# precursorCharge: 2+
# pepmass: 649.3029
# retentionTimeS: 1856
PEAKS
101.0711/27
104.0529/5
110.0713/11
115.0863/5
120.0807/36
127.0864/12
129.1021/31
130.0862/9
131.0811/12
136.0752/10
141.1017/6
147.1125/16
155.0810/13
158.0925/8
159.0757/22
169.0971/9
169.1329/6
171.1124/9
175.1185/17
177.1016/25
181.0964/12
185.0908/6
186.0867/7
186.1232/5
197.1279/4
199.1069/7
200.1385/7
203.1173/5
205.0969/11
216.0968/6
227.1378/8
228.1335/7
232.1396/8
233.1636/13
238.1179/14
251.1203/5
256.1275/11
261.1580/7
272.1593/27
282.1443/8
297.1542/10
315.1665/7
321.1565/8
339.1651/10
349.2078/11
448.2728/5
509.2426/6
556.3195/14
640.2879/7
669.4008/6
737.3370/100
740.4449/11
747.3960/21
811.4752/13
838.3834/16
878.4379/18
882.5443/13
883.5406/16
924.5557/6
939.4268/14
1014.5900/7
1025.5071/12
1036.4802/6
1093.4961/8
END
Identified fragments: {"175.1185": "y1 +R", "232.1396": "y2 +G", "509.2426": "y4 +NY", "640.2879": "y5 +M", "737.3370": "y6 +P", "838.3834": "y7 +T", "939.4268": "y8 +T", "1036.4802": "y9 +P", "1093.4961": "y10 +G", "205.0969": "b2 +GF", "158.0925": "y1-NH3", "177.1016": "a2", "238.1179": "GPT-H2O internal", "256.1275": "GPT internal", "104.0529": "imm M", "120.0807": "imm F", "136.0752": "imm Y"}
Likeliest peptide: GFGPTTPMNYGR
Match confidence: secure, 99%
Mods: none
Elemental formula: C57H84N16O17S
Theoretical neutral mass: 1296.5921 Da
Precursor error: -0.7 ppm
Explained intensity: 37%
Protein match: HpcH/HpaI aldolase/citrate lyase domain-containing protein (PCOR1329_LOCUS13336, A0ABN9QR53)

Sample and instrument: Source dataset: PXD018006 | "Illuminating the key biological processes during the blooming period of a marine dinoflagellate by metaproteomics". organism=Prorocentrum donghaiense. Recorded for this sample: material: cells (field phytoplankton); setting: coastal sea, dinoflagellate bloom area; extract: tryptic peptides, high-pH reversed-phase fraction. Peptides were generated by digestion with trypsin. The mass spectrometer used was Q Exactive HF, with HCD as the fragmentation method.